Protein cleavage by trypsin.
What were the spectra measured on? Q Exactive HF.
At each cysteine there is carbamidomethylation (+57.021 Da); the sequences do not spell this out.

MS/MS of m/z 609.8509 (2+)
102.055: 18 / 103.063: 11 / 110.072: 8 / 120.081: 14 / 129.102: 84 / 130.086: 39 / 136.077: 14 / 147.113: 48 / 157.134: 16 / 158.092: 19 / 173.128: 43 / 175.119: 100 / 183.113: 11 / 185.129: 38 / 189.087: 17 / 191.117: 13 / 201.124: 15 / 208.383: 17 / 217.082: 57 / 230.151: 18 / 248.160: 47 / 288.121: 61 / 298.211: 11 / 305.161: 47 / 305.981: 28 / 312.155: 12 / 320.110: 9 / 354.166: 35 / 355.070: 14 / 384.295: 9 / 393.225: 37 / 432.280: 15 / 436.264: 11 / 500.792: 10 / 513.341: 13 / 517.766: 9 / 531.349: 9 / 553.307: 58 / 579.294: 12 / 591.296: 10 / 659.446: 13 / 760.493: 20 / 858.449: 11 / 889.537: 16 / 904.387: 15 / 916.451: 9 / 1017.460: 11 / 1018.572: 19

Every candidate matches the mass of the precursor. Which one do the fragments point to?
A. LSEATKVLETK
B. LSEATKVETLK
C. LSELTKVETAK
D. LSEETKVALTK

(D)

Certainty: 99%
What each peak is: 147.113 [y1+]; 248.160 [y2+]; 432.280 [y4+]; 531.349 [y5+]; 659.446 [y6+]; 760.493 [y7+]; 889.537 [y8+]; 1018.572 [y9+]; 553.307 [y10++]; 201.124 [b2+]; 858.449 [b8+]; 129.102 [y1-H2O+]; 130.086 [y1-NH3+]; 230.151 [y2-H2O+]; 513.341 [y5-H2O+]; 436.264 [y8-H2O++]; 500.792 [y9-H2O++]; 183.113 [b2-H2O+]; 312.155 [b3-H2O+]; 173.128 [a2+]; 102.055 [immonium E]